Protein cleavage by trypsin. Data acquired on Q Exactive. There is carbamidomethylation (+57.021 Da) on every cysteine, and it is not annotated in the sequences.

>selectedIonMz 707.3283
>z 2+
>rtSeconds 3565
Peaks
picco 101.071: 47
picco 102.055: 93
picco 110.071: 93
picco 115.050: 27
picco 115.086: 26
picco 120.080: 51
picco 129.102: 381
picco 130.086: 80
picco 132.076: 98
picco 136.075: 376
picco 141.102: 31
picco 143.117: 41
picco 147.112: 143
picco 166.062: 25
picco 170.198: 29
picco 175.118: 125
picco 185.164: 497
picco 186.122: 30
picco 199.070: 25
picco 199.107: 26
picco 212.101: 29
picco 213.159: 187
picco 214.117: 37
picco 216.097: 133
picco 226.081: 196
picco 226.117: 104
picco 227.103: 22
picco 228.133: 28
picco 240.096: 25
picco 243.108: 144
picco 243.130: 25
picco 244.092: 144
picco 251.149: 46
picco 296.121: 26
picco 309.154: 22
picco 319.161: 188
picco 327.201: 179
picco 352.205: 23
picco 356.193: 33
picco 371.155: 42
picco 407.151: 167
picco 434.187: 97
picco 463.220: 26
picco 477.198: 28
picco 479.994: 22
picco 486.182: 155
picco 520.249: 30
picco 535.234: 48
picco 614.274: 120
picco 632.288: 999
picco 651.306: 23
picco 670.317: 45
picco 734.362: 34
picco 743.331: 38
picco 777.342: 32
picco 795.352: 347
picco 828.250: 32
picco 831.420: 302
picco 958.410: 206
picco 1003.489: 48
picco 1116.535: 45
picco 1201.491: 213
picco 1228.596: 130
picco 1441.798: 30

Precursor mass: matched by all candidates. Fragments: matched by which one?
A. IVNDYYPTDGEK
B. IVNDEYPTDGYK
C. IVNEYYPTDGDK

Answer: C

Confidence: 99%
Labelled peaks:
m/z 147.11: y1
m/z 319.16: y3
m/z 434.19: y4
m/z 535.23: y5
m/z 632.29: y6
m/z 795.35: y7
m/z 958.41: y8
m/z 1201.49: y10
m/z 213.16: b2
m/z 327.20: b3
m/z 129.10: y1-H2O
m/z 130.09: y1-NH3
m/z 614.27: y6-H2O
m/z 777.34: y7-H2O
m/z 185.16: a2
m/z 186.12: int. VN-CO
m/z 199.11: int. PT
m/z 214.12: int. VN
m/z 216.10: int. NE-CO
m/z 226.08: int. NE-H2O
m/z 244.09: int. NE
m/z 371.16: int. PTDG
m/z 477.20: int. YPTD
m/z 486.18: int. PTDGD
m/z 102.06: imm. E
m/z 136.08: imm. Y